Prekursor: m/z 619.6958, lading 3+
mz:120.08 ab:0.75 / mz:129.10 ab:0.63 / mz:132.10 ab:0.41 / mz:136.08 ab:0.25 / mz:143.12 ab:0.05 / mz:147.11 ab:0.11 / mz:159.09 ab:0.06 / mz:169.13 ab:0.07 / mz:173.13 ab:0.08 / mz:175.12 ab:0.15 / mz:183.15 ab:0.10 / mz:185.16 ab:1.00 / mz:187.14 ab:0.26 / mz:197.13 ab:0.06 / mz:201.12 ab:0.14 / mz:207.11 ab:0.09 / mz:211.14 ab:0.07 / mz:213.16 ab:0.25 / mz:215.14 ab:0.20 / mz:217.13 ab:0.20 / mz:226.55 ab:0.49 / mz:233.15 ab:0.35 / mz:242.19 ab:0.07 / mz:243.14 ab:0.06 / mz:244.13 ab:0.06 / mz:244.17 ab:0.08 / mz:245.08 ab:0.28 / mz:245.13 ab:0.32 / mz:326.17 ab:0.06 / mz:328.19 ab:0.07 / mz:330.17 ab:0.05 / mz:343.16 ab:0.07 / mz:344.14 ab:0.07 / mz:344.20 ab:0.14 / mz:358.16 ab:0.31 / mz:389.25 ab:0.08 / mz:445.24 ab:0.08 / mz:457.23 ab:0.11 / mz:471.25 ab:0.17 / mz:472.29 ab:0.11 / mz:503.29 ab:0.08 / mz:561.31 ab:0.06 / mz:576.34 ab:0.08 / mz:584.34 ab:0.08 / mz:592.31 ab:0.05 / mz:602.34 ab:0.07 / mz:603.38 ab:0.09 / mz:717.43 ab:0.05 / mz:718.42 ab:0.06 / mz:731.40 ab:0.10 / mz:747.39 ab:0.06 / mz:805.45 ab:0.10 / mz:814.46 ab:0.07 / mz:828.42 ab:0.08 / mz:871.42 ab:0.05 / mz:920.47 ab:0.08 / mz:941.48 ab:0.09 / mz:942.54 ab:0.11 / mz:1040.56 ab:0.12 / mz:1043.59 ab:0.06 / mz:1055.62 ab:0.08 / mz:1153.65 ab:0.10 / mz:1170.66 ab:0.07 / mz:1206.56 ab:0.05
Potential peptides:
1) LVDELLKNDIKPFVTL (confident)
Mods: none
Elemental formula: C87H145N19O25
Precursor mass error: -0.2 ppm
Cleavages seen: 8 of 15
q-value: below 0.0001
From protein: Beta-glucosidase (Ferpe_0040, H9U9K9)
Position in protein: 104-119
Species: Fervidobacterium pennivorans
Peptide ends: one end was not made by the enzyme
Order not fixed by the main ion series: L1-V2, L5-D9, P12-V14
Fragment assignments:
120.08 Imm-F
132.10 y1+
185.16 a2+
213.16 b2+
215.14 y2-H2O+
233.15 y2+
328.19 b3+
343.16 int(NDI)
344.14 int(VDE)
344.20 int(PFV)
358.16 int(DEL)
445.24 int(PFVT)
457.23 b4+
472.29 int(KPFV)
576.34 y5+
814.46 y14-NH3++
1040.56 b9+
1153.65 b10+

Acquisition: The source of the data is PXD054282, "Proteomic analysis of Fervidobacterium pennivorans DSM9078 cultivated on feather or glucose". This one is from Fervidobacterium pennivorans DSM 9078. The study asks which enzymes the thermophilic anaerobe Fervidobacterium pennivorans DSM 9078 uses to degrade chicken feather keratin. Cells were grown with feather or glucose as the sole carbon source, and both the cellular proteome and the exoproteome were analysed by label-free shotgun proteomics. Conditions of this sample: strain: DSM 9078; genome: CP003260. Protease for the digest: trypsin. Instrument = Orbitrap Exploris 480.